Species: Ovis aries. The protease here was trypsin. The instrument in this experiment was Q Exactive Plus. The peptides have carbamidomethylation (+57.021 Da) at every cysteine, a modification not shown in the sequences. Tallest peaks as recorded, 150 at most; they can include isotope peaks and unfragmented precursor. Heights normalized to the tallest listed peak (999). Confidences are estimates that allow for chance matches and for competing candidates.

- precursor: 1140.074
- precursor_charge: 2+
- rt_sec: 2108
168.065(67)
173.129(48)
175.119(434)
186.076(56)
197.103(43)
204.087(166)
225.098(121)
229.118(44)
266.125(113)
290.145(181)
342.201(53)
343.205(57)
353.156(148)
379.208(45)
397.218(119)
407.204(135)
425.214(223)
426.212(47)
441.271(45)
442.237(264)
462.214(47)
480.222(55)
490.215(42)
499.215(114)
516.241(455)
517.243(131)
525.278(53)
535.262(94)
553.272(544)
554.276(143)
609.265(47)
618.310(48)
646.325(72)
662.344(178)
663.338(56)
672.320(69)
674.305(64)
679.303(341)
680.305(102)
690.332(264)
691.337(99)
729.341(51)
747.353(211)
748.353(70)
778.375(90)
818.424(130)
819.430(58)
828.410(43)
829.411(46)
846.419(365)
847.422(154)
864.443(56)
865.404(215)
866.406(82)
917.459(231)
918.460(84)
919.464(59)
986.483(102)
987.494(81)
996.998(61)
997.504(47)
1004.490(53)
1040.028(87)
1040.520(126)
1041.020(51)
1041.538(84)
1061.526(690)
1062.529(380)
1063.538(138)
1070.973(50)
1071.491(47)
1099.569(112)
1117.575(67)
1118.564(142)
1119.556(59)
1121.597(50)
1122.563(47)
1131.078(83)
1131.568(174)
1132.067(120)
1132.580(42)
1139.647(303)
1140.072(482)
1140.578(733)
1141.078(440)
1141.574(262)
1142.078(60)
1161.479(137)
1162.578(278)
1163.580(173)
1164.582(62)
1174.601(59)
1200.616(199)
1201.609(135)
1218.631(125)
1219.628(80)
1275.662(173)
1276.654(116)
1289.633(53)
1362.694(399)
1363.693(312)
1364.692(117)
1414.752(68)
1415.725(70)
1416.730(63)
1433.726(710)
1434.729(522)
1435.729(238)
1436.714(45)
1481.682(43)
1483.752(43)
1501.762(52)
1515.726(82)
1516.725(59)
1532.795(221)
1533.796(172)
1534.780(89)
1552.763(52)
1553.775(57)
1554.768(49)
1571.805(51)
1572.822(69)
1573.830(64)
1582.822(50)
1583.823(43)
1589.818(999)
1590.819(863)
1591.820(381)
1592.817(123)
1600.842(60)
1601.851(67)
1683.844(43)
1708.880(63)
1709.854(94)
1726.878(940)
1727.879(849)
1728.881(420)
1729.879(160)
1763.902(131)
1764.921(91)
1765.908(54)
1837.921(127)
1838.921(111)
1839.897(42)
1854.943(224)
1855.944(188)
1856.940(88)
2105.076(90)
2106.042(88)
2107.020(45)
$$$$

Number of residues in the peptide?
Peptide length = 21 residues.

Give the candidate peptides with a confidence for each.
#1 TVSHQHGVASLTPVSVYPEDR 99%

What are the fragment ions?
- y1, 175.119
- y2, 290.145
- y4, 516.241
- y5, 679.303
- y6, 778.375
- y7, 865.404
- y9, 1061.526
- y10, 1162.578
- y11, 1275.662
- y12, 1362.694
- y13, 1433.726
- y14, 1532.795
- y15, 1589.818
- y16, 1726.878
- y17, 1854.943
- b4, 425.214
- b5, 553.272
- b6, 690.332
- b7, 747.353
- b8, 846.419
- b9, 917.459
- b10, 1004.490
- b11, 1117.575
- b12, 1218.631
- b14, 1414.752
- b15, 1501.762
- b16, 1600.842
- b17, 1763.902
- y4-NH3, 499.215
- y13-H2O, 1415.725
- y15-H2O, 1571.805
- y16-H2O, 1708.880
- y16-NH3, 1709.854
- y17-NH3, 1837.921
- b4-H2O, 407.204
- b5-H2O, 535.262
- b6-H2O, 672.320
- b7-H2O, 729.341
- b8-H2O, 828.410
- b10-H2O, 986.483
- b11-H2O, 1099.569
- b12-H2O, 1200.616
- b15-H2O, 1483.752
- b16-H2O, 1582.822
- a2, 173.129
- a4, 397.218
- a5, 525.278
- a8, 818.424
- precursor-H2O++, 1131.078
- precursor-NH3++, 1131.568
- precursor++, 1140.072
- internal-SH-CO, 197.103
- internal-SH, 225.098
- internal-HQ, 266.125
- internal-SHQ, 353.156
- internal-SHQH, 490.215
- y4 M+1, 517.243
- b5 M+1, 554.276
- y5 M+1, 680.305
- b6 M+1, 691.337
- b7 M+1, 748.353
- a8 M+1, 819.430
- b8 M+1, 847.422
- y7 M+1, 866.406
- b9 M+1, 918.460
- b9 M+2, 919.464
- b10-H2O M+1, 987.494
- y9 M+1, 1062.529
- y9 M+2, 1063.538
- precursor-NH3++ M+1, 1132.067
- precursor++ M+1, 1140.578
- precursor++ M+2, 1141.078
- precursor++ M+3, 1141.574
- y10 M+1, 1163.580
- y10 M+2, 1164.582
- b12-H2O M+1, 1201.609
- b12 M+1, 1219.628
- y11 M+1, 1276.654
- y12 M+1, 1363.693
- y12 M+2, 1364.692
- y13-H2O M+1, 1416.730
- y13 M+1, 1434.729
- y13 M+2, 1435.729
- y14 M+1, 1533.796
- b16-H2O M+1, 1583.823
- y15 M+1, 1590.819
- y15 M+2, 1591.820
- y15 M+3, 1592.817
- b16 M+1, 1601.851
- y16 M+1, 1727.879
- y16 M+2, 1728.881
- y16 M+3, 1729.879
- b17 M+1, 1764.921
- y17-NH3 M+1, 1838.921
- y17 M+1, 1855.944
- y17 M+2, 1856.940

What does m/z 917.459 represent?
m/z 917.459, ion b9, the first 9 residues (TVSHQHGVA), charge 1+.